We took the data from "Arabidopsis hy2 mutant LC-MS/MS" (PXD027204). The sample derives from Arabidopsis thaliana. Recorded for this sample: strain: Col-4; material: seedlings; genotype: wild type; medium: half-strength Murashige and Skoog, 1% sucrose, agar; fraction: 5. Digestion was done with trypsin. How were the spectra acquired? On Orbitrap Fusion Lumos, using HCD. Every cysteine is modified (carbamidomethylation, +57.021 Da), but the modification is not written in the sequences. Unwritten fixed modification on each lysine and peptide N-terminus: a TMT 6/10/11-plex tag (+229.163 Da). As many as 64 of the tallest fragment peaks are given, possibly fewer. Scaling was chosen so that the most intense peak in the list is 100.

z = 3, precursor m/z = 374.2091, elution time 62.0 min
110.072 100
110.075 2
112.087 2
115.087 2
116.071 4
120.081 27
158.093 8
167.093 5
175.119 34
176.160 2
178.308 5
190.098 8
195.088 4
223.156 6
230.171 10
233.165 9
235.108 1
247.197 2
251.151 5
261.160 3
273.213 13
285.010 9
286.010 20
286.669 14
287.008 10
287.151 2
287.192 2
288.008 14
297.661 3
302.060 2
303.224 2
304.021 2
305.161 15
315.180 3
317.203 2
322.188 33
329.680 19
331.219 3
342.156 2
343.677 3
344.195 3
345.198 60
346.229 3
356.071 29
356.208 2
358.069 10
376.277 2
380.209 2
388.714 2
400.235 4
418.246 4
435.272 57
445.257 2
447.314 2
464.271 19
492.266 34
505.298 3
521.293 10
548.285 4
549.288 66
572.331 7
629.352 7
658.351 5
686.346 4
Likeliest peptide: DFGHLFR 99%
Mods: only the fixed ones
Formula: C50[13C]4H78N13[15N]O12
Backbone bonds with an ion: 6 of 6
Order not shown by the fragments: none
Fragment ions:
110.072: immonium H
112.087: immonium R-17
120.081: immonium F
158.093: y1-17
167.093: int(GH-28)
175.119: y1
195.088: int(GH)
223.156: int(HL-28)
230.171: whole tag
233.165: int(LF-28)
251.151: int(HL)
261.160: int(LF)
286.669: y4^2
305.161: y2-17
315.180: y5^2
317.203: a1
322.188: y2
342.156: int(FGH)
343.677: b4^2
345.198: b1
388.714: y6^2
418.246: y3-17
435.272: y3
464.271: a2
492.266: b2
521.293: a3
549.288: b3
572.331: y4
629.352: y5
658.351: a4
686.346: b4